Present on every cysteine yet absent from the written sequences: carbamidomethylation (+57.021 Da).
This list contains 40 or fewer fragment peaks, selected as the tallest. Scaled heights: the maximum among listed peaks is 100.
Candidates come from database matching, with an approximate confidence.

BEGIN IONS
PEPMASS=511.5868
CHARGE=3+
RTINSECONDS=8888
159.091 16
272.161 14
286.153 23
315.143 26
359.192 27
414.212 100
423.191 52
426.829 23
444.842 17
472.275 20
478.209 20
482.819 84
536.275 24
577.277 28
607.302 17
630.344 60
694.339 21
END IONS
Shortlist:
1. VWQYYVSAIM(ox)EK - 99%
Modified residues: oxidation on M10 | Mass error: +0.3 ppm | Matched intensity: 78% | Bonds covered: 7 of 11 | Order not fixed by the main ion series: V1-W2, Y5-V6, M10-K12
Fragment matches:
414.212: b3+
630.344: y6-CH4SO+
423.191: y3+
577.277: b4+
359.192: y3-CH4SO+
315.143: int. WQ
536.275: y4+
286.153: b2+
694.339: y6+
478.209: int. WQY
472.275: y4-CH4SO+
607.302: y5+
159.091: imm(W)
272.161: int. SAI

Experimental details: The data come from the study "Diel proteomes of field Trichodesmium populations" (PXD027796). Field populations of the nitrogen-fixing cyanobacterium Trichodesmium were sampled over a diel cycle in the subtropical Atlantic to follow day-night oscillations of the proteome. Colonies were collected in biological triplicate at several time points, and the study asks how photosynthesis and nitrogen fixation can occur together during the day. Experimental condition: organism: Trichodesmium; material: colonies of mixed morphology; setting: open ocean surface, subtropical Atlantic; extract: SDS protein extract, tryptic digest. The proteins underwent trypsin digestion. Measurements were performed with Q Exactive HF as the instrument.